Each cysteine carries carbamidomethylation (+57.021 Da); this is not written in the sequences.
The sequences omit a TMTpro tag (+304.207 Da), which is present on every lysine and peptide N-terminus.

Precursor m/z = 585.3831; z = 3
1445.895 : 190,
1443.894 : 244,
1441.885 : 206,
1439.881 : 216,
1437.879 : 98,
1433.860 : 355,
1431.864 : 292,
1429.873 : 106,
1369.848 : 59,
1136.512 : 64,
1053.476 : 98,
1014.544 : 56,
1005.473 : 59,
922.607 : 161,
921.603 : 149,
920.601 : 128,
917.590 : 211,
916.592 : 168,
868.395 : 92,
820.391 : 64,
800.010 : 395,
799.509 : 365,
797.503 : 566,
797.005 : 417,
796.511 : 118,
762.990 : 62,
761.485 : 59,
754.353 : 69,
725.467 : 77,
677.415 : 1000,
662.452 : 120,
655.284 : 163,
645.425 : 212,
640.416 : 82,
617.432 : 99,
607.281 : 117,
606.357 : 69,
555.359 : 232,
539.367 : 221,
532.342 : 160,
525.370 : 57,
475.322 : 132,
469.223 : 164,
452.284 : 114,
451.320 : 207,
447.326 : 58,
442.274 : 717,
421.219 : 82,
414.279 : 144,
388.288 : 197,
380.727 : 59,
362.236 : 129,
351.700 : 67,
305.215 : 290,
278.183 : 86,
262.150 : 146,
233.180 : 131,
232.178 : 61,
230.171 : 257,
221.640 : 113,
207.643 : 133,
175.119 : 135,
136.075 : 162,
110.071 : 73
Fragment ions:
* 451.320 = y1 +K
* 677.415 = y3 +PE
* 555.359 = y4²⁺ +K
* 640.416 = y6²⁺ +GL
* 362.236 = b1 +G
* 475.322 = b2 +L
* 532.342 = b3 +G
* 645.425 = b4 +L
* 539.367 = b5²⁺ +K
* 447.326 = a2
* 617.432 = a4
* 305.215 = intact tag
Peptide candidates:
* GLGLKPEK (prob. 0.99)
Chemical formula: C62[13C]21H143N13[15N]6O20
Theoretical neutral mass: 1753.1283 Da
Cleavages seen: 6 of 7
Protein match: Lysophosphatidylcholine acyltransferase 1 (LPCAT1, Q8NF37)
Order not shown by the fragments: P6-E7

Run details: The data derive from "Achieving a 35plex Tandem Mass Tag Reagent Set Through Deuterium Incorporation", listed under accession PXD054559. Taxon: Homo sapiens. Experimental condition: material: cells. Enzyme: trypsin. Fragmentation used: HCD.